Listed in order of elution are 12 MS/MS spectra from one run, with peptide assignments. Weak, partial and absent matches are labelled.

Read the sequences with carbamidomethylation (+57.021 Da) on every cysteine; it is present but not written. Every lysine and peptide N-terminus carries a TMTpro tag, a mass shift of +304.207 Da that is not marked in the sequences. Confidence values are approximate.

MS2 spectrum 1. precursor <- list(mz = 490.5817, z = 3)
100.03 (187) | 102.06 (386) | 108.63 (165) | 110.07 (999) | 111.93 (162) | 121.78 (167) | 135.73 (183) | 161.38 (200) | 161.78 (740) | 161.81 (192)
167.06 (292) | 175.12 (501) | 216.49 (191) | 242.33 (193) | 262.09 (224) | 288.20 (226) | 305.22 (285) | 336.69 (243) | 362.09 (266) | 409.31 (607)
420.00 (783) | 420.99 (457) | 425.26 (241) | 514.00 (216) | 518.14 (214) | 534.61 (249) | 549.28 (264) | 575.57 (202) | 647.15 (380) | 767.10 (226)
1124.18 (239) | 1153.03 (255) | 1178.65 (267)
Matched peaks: none
Sequence: unassigned
Observed mass: 1468.723 Da

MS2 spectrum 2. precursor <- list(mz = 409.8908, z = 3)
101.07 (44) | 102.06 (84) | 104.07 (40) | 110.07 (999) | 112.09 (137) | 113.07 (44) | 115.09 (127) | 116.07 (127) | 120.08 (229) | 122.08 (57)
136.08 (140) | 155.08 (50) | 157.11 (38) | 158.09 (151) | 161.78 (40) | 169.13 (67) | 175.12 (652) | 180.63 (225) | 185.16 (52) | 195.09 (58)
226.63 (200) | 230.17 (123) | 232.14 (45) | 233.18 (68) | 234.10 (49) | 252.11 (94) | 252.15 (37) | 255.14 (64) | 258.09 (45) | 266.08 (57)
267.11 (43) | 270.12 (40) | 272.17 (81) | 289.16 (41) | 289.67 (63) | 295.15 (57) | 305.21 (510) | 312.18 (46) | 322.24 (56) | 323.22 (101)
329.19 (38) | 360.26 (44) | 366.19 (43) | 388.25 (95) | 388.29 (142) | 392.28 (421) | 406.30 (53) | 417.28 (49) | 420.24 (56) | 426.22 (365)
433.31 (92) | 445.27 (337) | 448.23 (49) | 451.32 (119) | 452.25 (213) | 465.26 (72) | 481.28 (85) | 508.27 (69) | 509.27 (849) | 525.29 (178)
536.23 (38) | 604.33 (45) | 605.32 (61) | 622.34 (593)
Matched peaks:
- y1, 175.12
- y2, 312.18
- y4, 426.22
- y5, 525.29
- y6, 622.34
- b1, 452.25
- b2, 509.27
- y1-H2O, 157.11
- y1-NH3, 158.09
- y2-NH3, 295.15
- y5-NH3, 508.27
- y6-NH3, 605.32
- b2-CH4SO, 445.27
- a2, 481.28
- internal GP, 155.08
- internal GH, 195.09
- internal GGH, 252.11
- internal PVGGH, 448.23
- imm(H), 110.07
- imm(R-NH3), 112.09
- intact tag, 305.21
Sequence: M(ox)GPPVGGHR (95%)
Share of listed intensity explained: 60%; Observed mass: 1226.651 Da

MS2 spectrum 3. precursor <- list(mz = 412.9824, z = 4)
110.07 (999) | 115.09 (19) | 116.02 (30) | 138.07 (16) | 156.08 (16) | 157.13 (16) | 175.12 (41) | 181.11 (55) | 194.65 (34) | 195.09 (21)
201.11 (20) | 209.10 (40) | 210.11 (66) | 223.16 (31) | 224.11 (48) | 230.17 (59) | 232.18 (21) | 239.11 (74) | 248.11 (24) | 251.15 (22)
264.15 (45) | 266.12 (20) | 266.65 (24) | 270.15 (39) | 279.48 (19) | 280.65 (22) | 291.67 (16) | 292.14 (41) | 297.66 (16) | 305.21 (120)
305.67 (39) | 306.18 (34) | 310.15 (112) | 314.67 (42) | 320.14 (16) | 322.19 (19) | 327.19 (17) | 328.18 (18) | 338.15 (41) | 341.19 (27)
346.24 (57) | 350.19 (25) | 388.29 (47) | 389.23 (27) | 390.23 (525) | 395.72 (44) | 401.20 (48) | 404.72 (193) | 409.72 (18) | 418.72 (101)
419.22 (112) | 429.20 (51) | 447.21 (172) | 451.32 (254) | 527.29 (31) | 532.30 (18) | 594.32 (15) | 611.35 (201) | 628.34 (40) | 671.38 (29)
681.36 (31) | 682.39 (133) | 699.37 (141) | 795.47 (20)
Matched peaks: none
Sequence: unassigned
Observed mass: 1647.900 Da

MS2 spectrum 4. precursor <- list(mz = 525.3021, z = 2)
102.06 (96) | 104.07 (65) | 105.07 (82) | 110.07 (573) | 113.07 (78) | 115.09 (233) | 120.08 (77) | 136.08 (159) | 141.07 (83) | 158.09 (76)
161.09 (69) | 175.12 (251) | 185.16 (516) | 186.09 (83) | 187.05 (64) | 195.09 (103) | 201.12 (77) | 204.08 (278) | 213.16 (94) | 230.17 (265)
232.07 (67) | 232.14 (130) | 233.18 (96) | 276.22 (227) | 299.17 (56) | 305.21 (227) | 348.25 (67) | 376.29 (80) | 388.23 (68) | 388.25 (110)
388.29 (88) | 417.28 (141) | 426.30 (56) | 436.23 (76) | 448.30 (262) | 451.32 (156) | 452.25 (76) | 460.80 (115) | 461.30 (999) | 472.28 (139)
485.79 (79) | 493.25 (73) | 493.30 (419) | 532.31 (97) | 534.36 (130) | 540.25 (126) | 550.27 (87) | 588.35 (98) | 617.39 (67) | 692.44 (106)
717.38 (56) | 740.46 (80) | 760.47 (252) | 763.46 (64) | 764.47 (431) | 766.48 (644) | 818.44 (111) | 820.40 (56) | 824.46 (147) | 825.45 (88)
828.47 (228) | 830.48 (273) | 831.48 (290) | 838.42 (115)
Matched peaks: none
Sequence: no peptide assigned
Observed mass: 1048.590 Da

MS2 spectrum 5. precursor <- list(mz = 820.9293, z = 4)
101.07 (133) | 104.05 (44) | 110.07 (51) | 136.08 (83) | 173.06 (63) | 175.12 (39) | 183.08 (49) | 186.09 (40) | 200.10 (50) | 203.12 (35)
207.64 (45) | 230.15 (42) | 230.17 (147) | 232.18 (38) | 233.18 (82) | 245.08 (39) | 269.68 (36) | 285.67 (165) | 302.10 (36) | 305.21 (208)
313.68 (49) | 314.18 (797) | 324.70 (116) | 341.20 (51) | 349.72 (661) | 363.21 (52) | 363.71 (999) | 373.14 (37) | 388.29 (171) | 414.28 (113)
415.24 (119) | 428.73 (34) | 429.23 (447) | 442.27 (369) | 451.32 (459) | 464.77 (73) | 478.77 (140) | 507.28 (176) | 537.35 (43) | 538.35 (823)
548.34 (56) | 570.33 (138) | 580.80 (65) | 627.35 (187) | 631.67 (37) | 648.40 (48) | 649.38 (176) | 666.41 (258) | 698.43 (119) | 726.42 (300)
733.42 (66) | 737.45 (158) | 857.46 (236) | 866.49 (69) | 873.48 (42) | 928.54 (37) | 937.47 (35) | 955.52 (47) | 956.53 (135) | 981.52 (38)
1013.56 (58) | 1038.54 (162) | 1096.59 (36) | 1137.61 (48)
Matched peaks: none
Sequence: unassigned
Observed mass: 3279.688 Da

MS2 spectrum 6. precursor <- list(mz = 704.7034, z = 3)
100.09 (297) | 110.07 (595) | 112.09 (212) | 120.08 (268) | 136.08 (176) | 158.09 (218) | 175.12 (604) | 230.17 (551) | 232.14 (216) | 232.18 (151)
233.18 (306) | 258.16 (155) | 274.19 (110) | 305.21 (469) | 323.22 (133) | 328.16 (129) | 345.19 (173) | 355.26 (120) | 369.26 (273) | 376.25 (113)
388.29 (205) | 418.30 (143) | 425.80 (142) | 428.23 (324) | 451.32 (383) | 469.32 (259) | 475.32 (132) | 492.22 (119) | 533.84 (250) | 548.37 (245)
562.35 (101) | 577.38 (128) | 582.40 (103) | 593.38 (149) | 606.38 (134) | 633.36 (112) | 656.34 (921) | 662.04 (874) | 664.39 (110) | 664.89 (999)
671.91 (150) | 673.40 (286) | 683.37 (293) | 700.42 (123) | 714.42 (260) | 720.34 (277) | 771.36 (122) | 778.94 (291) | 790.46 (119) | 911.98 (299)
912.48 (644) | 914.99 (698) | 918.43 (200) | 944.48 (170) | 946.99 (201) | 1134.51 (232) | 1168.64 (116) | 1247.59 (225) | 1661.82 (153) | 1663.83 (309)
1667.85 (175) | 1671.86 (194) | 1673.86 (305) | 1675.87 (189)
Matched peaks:
- y1, 175.12
- b1 2+, 369.26
- b2 2+, 425.80
- b3 2+, 469.32
- b4 2+, 533.84
- b6 2+, 664.89
- b7 2+, 714.42
- b8 2+, 778.94
- y1-NH3, 158.09
- y2-CH4SO, 258.16
- y3-CH4SO, 345.19
- y4-CH4SO, 492.22
- y6-CH4SO, 720.34
- prec-CH4SO 3+, 683.37
- imm(R-NH3), 112.09
- imm(F), 120.08
- intact tag, 305.21
Sequence: KLSEFDVEM(ox)SM(ox)R (80%)
Observed mass: 2111.088 Da

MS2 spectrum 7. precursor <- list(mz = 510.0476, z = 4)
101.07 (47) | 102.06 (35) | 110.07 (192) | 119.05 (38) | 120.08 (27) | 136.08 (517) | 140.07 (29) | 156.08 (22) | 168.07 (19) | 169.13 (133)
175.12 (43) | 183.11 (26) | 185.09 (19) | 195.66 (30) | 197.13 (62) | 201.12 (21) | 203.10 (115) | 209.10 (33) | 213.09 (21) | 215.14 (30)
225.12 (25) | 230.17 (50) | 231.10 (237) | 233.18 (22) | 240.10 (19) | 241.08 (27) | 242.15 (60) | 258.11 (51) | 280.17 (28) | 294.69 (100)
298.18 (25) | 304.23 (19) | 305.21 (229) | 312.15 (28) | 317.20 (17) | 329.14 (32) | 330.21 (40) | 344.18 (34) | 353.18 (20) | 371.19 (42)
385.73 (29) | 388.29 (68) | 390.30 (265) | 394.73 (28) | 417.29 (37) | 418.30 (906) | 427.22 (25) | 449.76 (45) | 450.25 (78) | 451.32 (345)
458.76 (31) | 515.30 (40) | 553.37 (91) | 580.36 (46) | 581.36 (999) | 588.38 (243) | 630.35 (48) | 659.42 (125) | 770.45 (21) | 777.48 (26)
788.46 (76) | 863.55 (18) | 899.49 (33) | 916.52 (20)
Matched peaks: none
Sequence: unknown
Observed mass: 2036.161 Da

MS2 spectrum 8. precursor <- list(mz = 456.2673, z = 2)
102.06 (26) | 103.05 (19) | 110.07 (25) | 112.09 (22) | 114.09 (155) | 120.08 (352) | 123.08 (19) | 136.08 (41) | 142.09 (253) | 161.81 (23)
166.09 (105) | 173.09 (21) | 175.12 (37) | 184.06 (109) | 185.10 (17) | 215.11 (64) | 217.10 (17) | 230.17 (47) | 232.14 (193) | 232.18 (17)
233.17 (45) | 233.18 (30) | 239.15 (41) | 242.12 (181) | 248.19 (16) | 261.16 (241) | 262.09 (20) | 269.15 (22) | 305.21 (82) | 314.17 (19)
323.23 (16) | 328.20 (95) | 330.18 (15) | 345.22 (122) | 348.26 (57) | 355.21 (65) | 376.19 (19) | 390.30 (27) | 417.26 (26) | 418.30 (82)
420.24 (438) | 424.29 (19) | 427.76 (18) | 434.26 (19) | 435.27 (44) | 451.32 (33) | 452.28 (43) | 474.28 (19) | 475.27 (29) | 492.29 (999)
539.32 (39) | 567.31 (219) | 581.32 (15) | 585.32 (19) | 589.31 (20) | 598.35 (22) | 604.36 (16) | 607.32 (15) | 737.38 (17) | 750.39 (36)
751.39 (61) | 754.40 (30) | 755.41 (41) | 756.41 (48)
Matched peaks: none
Sequence: no reliable match
Observed mass: 910.520 Da

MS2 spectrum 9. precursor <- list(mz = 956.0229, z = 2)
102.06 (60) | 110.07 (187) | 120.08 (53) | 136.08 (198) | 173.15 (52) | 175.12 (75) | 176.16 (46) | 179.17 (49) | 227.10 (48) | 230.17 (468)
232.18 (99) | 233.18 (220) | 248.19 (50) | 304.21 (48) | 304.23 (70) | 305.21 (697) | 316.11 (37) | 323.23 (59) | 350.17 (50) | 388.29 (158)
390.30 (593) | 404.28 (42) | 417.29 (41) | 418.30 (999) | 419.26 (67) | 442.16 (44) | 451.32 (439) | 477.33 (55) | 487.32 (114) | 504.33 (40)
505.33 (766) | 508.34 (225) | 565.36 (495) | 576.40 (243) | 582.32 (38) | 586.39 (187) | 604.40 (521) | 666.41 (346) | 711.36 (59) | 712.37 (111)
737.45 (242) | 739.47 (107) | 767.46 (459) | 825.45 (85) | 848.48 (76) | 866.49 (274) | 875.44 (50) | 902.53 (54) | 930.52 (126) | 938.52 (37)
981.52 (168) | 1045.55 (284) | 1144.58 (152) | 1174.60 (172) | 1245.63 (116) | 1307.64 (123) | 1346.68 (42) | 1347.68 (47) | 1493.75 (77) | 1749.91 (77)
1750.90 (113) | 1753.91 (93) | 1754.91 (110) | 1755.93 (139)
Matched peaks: none
Sequence: no peptide assigned
Observed mass: 1910.031 Da

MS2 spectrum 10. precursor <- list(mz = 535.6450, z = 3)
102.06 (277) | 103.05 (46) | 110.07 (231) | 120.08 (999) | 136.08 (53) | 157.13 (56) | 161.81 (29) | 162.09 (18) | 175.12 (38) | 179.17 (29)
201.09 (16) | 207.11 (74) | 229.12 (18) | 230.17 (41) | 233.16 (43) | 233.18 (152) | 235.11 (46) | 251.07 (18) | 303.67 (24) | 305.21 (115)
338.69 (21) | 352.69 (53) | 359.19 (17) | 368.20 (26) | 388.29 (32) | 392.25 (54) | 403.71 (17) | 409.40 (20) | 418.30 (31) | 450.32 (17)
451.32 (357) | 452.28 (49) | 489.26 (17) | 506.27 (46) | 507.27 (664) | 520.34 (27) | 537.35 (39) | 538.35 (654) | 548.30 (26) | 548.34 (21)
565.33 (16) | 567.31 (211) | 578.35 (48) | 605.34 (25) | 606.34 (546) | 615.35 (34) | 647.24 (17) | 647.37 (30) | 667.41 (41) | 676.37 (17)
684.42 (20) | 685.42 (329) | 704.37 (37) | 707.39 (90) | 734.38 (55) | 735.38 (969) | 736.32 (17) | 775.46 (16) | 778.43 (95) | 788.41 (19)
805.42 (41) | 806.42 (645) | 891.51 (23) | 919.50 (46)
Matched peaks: none
Sequence: none found
Observed mass: 1603.913 Da

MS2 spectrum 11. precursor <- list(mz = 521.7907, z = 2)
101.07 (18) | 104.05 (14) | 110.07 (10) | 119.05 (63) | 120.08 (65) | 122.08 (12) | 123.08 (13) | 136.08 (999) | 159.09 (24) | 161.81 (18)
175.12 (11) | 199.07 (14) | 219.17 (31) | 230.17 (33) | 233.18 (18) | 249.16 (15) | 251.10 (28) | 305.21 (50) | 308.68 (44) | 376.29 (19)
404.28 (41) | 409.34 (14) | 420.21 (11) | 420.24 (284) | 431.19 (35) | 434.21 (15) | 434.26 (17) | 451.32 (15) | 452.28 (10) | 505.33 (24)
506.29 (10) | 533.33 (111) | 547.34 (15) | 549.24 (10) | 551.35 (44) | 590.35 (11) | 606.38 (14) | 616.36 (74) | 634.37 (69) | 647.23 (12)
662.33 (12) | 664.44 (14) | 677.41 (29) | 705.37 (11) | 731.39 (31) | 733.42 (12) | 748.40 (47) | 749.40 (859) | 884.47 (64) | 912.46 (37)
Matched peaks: none
Sequence: no reliable match
Observed mass: 1041.567 Da

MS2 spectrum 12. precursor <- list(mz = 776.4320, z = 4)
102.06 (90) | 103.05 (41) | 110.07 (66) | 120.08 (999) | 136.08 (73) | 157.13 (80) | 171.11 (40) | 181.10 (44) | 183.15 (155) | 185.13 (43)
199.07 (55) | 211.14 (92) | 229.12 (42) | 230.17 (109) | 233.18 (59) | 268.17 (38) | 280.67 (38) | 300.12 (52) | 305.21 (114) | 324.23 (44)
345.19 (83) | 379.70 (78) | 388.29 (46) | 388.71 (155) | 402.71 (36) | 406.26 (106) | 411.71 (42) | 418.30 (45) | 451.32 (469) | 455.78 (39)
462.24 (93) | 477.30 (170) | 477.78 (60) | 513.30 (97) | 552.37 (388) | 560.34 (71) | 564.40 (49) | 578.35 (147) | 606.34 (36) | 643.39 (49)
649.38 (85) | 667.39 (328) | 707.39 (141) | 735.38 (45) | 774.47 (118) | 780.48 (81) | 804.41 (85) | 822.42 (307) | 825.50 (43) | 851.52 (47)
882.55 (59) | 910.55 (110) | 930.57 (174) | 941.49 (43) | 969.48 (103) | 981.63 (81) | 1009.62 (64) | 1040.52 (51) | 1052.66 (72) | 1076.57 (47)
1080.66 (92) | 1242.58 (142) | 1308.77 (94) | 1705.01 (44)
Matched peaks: none
Sequence: none found
Observed mass: 3101.699 Da

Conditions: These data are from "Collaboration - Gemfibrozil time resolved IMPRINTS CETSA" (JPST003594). Taxonomy: Homo sapiens. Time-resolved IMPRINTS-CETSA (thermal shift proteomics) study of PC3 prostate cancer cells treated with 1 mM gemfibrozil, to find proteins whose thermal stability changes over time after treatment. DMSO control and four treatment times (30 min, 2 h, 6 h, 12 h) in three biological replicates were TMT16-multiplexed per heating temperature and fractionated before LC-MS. Recorded for this sample: strain: PC3; fraction: 12. Protein cleavage by trypsin. Instrument: Q Exactive, HCD.